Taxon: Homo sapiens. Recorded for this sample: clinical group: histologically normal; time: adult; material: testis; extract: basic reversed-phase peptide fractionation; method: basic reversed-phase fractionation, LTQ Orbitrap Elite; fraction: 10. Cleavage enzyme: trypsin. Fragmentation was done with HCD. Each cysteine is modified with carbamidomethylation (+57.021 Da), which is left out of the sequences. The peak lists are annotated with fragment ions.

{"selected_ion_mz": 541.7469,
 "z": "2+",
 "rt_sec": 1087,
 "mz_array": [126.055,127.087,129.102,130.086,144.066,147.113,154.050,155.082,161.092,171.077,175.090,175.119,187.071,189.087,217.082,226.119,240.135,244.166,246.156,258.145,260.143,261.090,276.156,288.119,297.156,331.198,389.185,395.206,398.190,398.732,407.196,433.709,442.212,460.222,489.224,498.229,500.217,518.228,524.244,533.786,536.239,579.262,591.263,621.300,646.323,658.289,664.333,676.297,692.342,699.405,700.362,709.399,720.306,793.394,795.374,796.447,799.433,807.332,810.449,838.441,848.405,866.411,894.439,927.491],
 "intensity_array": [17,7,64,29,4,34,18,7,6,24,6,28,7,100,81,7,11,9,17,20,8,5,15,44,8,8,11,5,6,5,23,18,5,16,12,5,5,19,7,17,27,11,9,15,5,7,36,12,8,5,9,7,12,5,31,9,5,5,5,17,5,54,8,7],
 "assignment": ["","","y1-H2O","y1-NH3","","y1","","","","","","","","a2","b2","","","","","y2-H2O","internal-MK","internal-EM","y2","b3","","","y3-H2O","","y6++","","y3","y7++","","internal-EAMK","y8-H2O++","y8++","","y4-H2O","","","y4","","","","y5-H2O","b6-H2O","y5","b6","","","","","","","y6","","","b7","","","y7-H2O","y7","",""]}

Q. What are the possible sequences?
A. SEAMKEMEK
Match confidence: 0.99

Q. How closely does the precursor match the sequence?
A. Error +0.8 ppm vs. calculated m/z 541.7465.